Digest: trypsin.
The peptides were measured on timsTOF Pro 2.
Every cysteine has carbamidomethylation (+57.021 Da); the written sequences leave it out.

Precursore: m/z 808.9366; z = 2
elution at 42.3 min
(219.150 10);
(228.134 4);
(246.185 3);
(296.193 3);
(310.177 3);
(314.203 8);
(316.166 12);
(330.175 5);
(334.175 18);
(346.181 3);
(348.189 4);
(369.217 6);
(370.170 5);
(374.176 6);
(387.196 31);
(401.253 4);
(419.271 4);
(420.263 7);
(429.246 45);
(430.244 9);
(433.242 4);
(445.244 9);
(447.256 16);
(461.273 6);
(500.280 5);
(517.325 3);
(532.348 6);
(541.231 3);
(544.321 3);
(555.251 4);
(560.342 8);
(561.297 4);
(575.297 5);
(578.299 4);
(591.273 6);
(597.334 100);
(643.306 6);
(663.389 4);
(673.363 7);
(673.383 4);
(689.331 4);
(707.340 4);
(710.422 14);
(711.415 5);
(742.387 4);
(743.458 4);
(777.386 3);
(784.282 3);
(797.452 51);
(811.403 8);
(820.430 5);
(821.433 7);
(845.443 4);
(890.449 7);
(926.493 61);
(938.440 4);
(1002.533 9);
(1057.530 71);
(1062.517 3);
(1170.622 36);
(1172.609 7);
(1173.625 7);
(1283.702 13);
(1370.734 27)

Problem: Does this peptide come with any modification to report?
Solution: No modification to report.

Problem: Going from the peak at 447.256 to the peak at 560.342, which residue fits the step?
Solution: The distance between the peaks is 113.086, which fits the residue mass of leucine or isoleucine (L/I), 113.084.

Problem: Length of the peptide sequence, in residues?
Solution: 14 residues in total.

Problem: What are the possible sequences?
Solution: FVSILMESIPLPDR
Conf.: almost certain

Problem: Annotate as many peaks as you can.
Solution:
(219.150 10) a2;
(228.134 4) n/a;
(246.185 3) n/a;
(296.193 3) n/a;
(310.177 3) n/a;
(314.203 8) n/a;
(316.166 12) b3-H2O;
(330.175 5) n/a;
(334.175 18) b3;
(346.181 3) n/a;
(348.189 4) n/a;
(369.217 6) n/a;
(370.170 5) y3-NH3;
(374.176 6) internal LME;
(387.196 31) y3;
(401.253 4) n/a;
(419.271 4) n/a;
(420.263 7) n/a;
(429.246 45) b4-H2O;
(430.244 9) n/a;
(433.242 4) n/a;
(445.244 9) internal SILM;
(447.256 16) b4;
(461.273 6) n/a;
(500.280 5) y4;
(517.325 3) n/a;
(532.348 6) a5;
(541.231 3) n/a;
(544.321 3) n/a;
(555.251 4) n/a;
(560.342 8) b5;
(561.297 4) n/a;
(575.297 5) n/a;
(578.299 4) n/a;
(591.273 6) n/a;
(597.334 100) y5;
(643.306 6) n/a;
(663.389 4) n/a;
(673.363 7) n/a;
(673.383 4) b6-H2O;
(689.331 4) n/a;
(707.340 4) n/a;
(710.422 14) y6;
(711.415 5) n/a;
(742.387 4) n/a;
(743.458 4) n/a;
(777.386 3) n/a;
(784.282 3) n/a;
(797.452 51) y7;
(811.403 8) n/a;
(820.430 5) b7;
(821.433 7) n/a;
(845.443 4) n/a;
(890.449 7) n/a;
(926.493 61) y8;
(938.440 4) n/a;
(1002.533 9) b9-H2O;
(1057.530 71) y9;
(1062.517 3) n/a;
(1170.622 36) y10;
(1172.609 7) n/a;
(1173.625 7) n/a;
(1283.702 13) y11;
(1370.734 27) y12

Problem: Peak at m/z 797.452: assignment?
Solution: It is y7 at m/z 797.452: the last 7 residues (SIPLPDR), charge 1+.

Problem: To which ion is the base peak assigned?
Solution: The m/z 597.334 peak is y5, meaning the last 5 residues (PLPDR), charge 1+.

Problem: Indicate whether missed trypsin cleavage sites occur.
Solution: No missed sites.